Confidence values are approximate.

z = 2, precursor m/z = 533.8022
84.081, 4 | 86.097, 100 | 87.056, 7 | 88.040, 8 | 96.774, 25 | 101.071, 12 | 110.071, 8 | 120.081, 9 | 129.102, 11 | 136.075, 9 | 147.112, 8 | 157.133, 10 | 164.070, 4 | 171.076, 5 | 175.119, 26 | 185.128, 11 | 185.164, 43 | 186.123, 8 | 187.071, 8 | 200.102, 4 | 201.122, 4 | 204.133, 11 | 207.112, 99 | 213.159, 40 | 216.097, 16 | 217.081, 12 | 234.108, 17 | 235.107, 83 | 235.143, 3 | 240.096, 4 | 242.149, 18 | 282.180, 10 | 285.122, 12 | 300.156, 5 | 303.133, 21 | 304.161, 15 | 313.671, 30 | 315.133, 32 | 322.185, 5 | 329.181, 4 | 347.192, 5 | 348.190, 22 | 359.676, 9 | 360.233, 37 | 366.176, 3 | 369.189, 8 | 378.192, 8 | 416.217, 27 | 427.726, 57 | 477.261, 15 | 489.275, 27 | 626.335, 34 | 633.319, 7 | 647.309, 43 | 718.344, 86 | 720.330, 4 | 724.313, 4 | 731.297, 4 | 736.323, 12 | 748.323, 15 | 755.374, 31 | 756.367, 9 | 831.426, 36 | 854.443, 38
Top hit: LVVEHGVSAR (0.99)
Modified residues: none | Molecular formula: C46H79N15O14 | Calculated monoisotopic mass: 1065.5931 Da | Order not shown by the fragments: G6-A9
Assignments:
* 86.097 = imm. L/I
* 427.726 = y8++
* 185.164 = a2
* 213.159 = b2
* 854.443 = y8
* 626.335 = y6
* 755.374 = y7
* 313.671 = y6++
* 489.275 = y5
* 175.119 = y1
* 477.261 = y9++
* 378.192 = y7++
* 369.189 = y7-H2O++
* 110.071 = imm. H
* 366.176 = internal VEH

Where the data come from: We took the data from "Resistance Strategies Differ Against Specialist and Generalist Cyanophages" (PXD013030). Sample conditions: organism: Synechococcus; treatment: cyanophage infection. The proteins underwent trypsin digestion. Spectra were acquired by HCD fragmentation; the instrument was Q Exactive.